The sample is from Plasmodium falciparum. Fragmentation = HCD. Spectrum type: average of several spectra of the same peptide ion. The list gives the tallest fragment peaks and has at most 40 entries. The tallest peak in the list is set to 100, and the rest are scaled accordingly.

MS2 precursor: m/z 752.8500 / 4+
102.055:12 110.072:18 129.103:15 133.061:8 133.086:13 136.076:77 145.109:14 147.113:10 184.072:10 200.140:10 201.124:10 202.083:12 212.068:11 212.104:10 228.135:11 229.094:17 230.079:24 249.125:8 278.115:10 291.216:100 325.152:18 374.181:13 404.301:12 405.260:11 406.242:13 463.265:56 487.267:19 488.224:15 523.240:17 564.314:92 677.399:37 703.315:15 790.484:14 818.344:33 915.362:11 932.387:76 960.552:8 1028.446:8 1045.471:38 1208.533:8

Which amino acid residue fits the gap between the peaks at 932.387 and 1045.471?
The match is leucine or isoleucine (L/I): gap 113.084, residue mass 113.084.

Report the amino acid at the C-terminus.
K, that is, lysine.

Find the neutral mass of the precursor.
The value is 3007.371 Da, the product of (m/z − 1.00728) and 4.

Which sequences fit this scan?
[iTRAQ4plex]-NDNTNDNIYNSFNNAESM[Oxidation]LLTGDK[iTRAQ4plex] [confident, 99%]

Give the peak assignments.
imm. E 102.06; imm. Y 136.08; cleaved tag 145.11; internal NS-H2O 184.07; internal NI-CO 200.14; internal NS 202.08; internal NI 228.14; internal NN 229.09; internal DN 230.08; internal YN 278.12; y1 291.22; b2 374.18; y2 406.24; y3 463.27; b3 488.22; y4 564.31; y5 677.40; b5 703.32; y6 790.48; b6 818.34; b7-NH3 915.36; b7 932.39; y8-CH4SO 960.55; b8-NH3 1028.45; b8 1045.47; b9 1208.53